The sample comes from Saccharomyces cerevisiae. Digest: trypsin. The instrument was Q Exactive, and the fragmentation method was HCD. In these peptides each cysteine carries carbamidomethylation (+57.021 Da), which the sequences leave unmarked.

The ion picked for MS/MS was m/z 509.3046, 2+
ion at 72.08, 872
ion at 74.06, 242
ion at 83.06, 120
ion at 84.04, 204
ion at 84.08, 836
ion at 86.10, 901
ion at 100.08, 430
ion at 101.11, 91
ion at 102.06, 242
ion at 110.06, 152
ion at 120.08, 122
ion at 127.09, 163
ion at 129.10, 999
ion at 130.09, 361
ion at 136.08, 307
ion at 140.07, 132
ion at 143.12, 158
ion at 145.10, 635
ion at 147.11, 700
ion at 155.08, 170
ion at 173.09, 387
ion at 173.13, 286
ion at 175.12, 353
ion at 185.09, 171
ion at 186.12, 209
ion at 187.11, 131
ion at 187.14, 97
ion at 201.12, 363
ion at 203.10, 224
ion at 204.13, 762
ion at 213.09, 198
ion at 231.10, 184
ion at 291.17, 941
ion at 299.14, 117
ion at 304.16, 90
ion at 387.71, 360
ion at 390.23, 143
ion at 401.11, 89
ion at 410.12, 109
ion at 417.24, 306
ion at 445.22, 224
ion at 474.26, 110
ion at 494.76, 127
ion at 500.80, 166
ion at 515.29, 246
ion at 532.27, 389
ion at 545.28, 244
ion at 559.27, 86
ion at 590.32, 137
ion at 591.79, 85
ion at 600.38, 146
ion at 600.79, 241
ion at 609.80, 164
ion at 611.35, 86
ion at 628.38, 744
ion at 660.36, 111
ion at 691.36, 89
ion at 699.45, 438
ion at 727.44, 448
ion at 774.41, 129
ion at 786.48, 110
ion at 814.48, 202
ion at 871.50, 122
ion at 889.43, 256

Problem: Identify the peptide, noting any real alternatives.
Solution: RVTSALVSGK
Assignment confidence: 99%
Alternative assignments: n/a

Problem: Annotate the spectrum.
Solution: 72.08 is Imm-V, 74.06 is Imm-T, 84.08 is Imm-K-NH3, 86.10 is Imm-L/I, 101.11 is Imm-K, 129.10 is y1-H2O, 130.09 is y1-NH3, 147.11 is y1, 186.12 is y2-H2O, 187.11 is y2-NH3, 204.13 is y2, 291.17 is y3, 390.23 is y4, 500.80 is parent-NH3^2, 515.29 is b5, 600.38 is a6, 611.35 is b6-NH3, 628.38 is b6, 699.45 is a7, 727.44 is b7, 786.48 is a8, 814.48 is b8, 871.50 is b9

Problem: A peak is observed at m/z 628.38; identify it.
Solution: m/z 628.38 corresponds to b6, i.e. the first 6 residues (RVTSAL), charge 1+.